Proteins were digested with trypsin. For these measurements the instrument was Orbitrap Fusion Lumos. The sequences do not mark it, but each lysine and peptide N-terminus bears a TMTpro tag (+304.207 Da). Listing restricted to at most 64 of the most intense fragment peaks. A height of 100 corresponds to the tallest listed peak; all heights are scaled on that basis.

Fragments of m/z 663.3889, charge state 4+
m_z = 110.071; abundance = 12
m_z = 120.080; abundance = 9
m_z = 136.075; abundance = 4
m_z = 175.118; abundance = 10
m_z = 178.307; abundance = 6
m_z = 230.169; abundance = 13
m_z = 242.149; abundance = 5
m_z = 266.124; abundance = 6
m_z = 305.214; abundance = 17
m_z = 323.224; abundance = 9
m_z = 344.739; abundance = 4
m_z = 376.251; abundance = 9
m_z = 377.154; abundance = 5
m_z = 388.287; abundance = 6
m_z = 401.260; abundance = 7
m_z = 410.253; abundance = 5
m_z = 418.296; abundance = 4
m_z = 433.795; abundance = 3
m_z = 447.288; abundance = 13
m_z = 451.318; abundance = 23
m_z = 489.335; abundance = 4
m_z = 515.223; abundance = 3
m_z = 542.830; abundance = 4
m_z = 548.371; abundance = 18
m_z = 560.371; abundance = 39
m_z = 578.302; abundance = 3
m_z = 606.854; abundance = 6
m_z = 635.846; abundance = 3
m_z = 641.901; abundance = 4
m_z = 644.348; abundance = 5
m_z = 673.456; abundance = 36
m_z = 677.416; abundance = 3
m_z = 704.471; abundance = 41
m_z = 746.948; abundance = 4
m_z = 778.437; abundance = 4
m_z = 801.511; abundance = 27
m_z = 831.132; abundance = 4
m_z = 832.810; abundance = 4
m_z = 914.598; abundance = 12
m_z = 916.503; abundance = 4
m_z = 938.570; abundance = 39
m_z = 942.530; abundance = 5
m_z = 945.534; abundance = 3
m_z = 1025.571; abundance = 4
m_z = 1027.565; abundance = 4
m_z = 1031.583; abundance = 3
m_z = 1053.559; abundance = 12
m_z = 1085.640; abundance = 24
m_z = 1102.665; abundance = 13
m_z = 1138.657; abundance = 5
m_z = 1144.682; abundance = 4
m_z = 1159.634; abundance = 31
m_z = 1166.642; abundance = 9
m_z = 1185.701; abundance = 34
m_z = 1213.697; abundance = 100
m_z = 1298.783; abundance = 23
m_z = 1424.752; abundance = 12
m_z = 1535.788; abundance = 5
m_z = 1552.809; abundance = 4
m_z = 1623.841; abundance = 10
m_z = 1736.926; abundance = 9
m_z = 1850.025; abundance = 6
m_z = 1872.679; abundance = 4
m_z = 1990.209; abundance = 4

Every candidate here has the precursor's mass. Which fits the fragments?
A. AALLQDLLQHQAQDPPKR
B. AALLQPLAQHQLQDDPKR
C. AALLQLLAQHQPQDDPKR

The answer is C.

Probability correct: 99%
Peak assignments:
175.12: y1
704.47: y3
410.25: y4++
1159.63: y7
644.35: y8++
1424.75: y9
1552.81: y10
1623.84: y11
1736.93: y12
1850.03: y13
376.25: b1
447.29: b2
560.37: b3
673.46: b4
801.51: b5
914.60: b6
1535.79: y10-NH3
110.07: immonium H
305.21: intact tag